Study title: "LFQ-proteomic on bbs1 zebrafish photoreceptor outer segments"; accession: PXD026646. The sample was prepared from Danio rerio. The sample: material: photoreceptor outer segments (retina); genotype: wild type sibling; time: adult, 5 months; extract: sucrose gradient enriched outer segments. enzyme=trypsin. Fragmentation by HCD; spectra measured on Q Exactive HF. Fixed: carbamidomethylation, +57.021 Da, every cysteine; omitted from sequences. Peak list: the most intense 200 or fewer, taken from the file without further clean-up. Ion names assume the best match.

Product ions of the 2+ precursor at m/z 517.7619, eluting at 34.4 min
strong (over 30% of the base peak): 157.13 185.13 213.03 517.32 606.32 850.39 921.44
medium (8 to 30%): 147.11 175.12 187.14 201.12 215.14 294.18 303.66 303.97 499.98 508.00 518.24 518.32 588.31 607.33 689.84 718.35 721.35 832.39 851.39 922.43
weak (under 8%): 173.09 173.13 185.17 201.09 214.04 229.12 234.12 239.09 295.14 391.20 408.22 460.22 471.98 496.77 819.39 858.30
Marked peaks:
ion	m/z
y1	147.11
a2	157.13
internal AE-CO	173.09
b2	185.13
internal AE	201.09
y2	294.18
y5(2+)	303.66
y3-NH3	391.20
y3	408.22
internal PTNF	460.22
y5-H2O	588.31
y5	606.32
y5 isotope	607.33
y6	721.35
y7-H2O	832.39
y7	850.39
y7 isotope	851.39
y8	921.44
Peptide: LAEDPTNFK
Confidence in the match: high
Also possible: none in contention
Modifications: none; Elemental formula: C46H71N11O16; Mass error: +1.2 ppm; Share of listed intensity explained: 52%; Bond coverage: 7 of 8; Precursor neutral mass: 1033.509 Da; Residues whose order the peaks leave open: P5-T6